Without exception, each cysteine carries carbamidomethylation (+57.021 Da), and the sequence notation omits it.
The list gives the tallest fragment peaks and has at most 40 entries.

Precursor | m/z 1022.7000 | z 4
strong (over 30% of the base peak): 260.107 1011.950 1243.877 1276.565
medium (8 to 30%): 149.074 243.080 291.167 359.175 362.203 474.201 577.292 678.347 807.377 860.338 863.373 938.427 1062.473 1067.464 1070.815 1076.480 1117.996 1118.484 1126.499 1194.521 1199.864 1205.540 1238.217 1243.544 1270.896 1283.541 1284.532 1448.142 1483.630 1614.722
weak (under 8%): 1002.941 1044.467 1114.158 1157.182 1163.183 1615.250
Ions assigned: 291.167: y3, 362.203: y4, 577.292: y6, 678.347: y7, 807.377: y8, 938.427: y9, 1067.464: y10, 1283.541: y12, 1483.630: y14, 863.373: y16++, 1011.950: y19++, 1062.473: y20++, 1126.499: y21++, 1076.480: y29+++, 1243.544: y33+++, 1276.565: y34+++, 260.107: b2, 359.175: b3, 474.201: b4, 860.338: b7, 1199.864: b31+++, 1002.941: y19-H2O++, 1117.996: y21-NH3++, 243.080: b2-NH3, 1243.877: y33+++ isotope
Proposed sequence: MQVDQEEPHVEEQQQQTPAENKAESEEMETSQAGSK via the M+1 peak
Estimated confidence: 30%
Could also be: MQVDQEEPHVEEQQQ(deam)QTPAENKAESEEMETSQAGSK [20%]; MQVDQEEPHVEEQ(deam)QQQTPAENKAESEEMETSQAGSK [15%]; MQVDQEEPHVEEQQ(deam)QQTPAENKAESEEMETSQAGSK [15%]

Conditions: The sample was prepared from Homo sapiens. The digestion used trypsin. Ion dissociation was performed by HCD.